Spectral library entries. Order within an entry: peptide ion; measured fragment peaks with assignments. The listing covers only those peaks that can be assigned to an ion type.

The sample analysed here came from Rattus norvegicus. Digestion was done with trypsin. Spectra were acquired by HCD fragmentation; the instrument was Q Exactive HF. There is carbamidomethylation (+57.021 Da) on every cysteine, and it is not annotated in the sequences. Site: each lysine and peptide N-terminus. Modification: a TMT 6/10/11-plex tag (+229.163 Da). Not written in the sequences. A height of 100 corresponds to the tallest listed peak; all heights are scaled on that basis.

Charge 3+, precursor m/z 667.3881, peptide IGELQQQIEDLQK
101.07 20 <Imm-Q>; 230.17 100 <whole tag>; 315.26 24 <a1>; 343.25 58 <b1>; 376.28 93 <y1>;
487.31 8 <y2-NH3>; 504.33 32 <y2>; 529.32 31 <b3>; 617.42 18 <y3>; 642.40 32 <b4>;
732.45 22 <y4>; 770.46 35 <b5>; 861.49 24 <y5>; 870.52 5 <a6>; 898.52 14 <b6>;
974.57 10 <y6>; 1026.57 16 <b7>
Certainty: almost certain

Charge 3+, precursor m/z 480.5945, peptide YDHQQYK
101.07 54 <Imm-Q>; 110.07 98 <Imm-H>; 136.08 18 <Imm-Y>; 230.17 69 <whole tag>; 323.16 22 <b3^2>;
376.28 85 <y1>; 387.19 44 <b4^2>; 393.23 11 <b1>; 442.71 6 <b5-NH3^2>; 451.22 13 <b5^2>;
474.59 9 <p-H2O^3>; 474.92 38 <p-NH3^3>; 508.26 100 <b2>; 539.34 90 <y2>; 617.32 20 <a3>;
645.32 68 <b3>; 649.39 6 <y3-H2O>; 650.37 25 <y3-NH3>; 667.40 52 <y3>; 773.38 10 <b4>;
778.43 16 <y4-NH3>
Certainty: almost certain